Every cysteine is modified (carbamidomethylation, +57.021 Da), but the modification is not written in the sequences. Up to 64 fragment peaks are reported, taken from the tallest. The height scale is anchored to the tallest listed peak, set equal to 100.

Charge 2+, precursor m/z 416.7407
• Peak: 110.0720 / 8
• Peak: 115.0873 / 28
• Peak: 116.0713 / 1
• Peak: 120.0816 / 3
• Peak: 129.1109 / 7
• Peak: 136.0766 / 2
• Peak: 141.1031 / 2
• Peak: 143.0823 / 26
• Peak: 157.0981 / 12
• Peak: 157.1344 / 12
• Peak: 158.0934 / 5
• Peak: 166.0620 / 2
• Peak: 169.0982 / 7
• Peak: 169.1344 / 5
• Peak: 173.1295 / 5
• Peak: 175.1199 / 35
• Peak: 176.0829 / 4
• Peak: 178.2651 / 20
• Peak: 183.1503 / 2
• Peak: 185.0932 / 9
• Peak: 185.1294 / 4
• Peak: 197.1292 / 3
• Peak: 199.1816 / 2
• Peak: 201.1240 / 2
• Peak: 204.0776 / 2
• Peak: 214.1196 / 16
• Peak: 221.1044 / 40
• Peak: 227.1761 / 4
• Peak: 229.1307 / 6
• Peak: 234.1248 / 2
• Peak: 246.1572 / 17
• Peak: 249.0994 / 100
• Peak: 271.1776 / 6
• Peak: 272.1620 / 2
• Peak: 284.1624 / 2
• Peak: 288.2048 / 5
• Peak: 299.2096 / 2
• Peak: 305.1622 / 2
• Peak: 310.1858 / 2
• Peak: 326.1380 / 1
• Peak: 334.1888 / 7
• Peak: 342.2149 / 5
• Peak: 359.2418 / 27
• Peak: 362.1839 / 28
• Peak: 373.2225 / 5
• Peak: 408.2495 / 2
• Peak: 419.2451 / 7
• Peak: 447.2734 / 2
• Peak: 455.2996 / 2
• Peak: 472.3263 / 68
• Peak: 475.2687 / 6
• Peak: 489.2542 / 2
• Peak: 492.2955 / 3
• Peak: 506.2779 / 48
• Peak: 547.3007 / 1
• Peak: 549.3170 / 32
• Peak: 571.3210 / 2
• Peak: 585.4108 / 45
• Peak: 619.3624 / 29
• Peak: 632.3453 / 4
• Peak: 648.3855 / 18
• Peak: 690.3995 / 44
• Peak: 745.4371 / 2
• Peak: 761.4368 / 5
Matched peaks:
y1	175.1199
y2	288.2048
y3	419.2451
y4	506.2779
y5	619.3624
y5²⁺	310.1858
y6	690.3995
y7	761.4368
b2	143.0823
b3	214.1196
y1-NH3	158.0934
y2-NH3	271.1776
y4-NH3	489.2542
a2	115.0873
int(ALS)	272.1620
Interpretation: AAALSMLR (99%)
Theoretical neutral mass: 831.4637 Da
Bonds covered: 7 of 7
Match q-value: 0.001
Observed mass: 831.467 Da

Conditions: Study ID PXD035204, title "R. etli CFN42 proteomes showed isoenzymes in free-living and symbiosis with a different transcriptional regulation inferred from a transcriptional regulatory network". The sample was prepared from Rhizobium etli CFN 42. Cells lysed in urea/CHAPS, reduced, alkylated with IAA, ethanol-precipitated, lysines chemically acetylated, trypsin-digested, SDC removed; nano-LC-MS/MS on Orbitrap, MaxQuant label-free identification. Sample details: strain: CFN42; material: bacteroids from root nodules; setting: symbiosis with Phaseolus vulgaris; time: 18 days post-inoculation. Enzyme used for proteolysis: trypsin. Setup: LTQ, HCD.